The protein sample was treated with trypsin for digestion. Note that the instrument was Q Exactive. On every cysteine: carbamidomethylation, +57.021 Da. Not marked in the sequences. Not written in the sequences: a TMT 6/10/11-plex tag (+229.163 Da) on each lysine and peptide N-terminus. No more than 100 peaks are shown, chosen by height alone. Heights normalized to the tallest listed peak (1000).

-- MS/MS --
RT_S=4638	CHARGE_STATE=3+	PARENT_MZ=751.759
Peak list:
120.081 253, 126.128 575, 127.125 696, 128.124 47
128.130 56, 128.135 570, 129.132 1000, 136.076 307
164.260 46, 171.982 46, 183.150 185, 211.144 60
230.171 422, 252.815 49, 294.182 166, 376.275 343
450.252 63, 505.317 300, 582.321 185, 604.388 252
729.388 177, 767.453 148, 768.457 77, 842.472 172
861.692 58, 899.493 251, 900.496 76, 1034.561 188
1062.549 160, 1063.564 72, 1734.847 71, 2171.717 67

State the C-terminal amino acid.
The residue is lysine (K).

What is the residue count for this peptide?
15 amino acid residues.

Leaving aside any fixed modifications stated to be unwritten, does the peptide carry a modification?
None to report.

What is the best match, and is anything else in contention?
HSQFIGYPITLYVEK, confident, 99%

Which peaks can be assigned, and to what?
129.13: tag reporter, 127.13: tag reporter, 126.13: tag reporter, 128.14: tag reporter, 230.17: whole tag, 376.28: y1, 136.08: imm. Y, 505.32: y2, 120.08: imm. F, 604.39: y3, 899.49: b6, 1034.56: a7, 183.15: PI-28 internal, 582.32: b3, 729.39: b4, 842.47: b5, 294.18: y3-17(2+), 1062.55: b7, 767.45: y4, 768.46: y4+i, 900.50: b6+i, 450.25: b6(2+), 211.14: PI internal, 128.13: tag reporter, 128.12: tag reporter